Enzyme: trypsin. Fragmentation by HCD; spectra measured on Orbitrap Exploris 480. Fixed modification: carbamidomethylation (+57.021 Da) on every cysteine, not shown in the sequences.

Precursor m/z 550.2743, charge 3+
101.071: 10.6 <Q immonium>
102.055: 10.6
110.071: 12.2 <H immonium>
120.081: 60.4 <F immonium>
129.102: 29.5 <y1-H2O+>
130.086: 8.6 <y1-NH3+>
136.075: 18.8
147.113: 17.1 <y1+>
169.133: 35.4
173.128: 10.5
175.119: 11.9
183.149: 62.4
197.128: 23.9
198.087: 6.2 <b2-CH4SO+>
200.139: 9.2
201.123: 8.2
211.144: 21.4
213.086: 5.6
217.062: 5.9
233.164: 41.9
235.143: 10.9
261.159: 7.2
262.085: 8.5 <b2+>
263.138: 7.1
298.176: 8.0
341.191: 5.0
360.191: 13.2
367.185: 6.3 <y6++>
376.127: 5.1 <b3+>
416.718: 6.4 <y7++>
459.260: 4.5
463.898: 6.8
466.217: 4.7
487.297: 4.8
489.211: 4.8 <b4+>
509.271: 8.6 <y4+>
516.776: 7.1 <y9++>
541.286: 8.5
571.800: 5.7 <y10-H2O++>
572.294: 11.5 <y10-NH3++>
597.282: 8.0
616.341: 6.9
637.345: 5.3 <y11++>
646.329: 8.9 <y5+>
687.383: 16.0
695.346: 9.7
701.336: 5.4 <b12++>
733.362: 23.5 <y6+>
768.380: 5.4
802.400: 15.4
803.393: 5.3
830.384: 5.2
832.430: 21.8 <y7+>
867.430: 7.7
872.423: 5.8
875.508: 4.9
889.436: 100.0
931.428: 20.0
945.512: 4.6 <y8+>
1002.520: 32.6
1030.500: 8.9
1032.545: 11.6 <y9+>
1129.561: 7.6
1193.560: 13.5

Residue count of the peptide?
Residues: 14.

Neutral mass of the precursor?
Multiplying (m/z − 1.00728) by 3 gives a neutral mass of 1647.801 Da.

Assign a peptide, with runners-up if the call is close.
M[Oxidation]NNLQSIVSHFNTK (99%)
Further peaks fit a co-eluting peptide: FIPVYVTENM[Oxidation]VGHK, charge 3, m/z 550.61; its peaks: b2+ 261.159, y3+ 341.191, y7+ 830.384, y8+ 931.428, y9+ 1030.500, y10+ 1193.560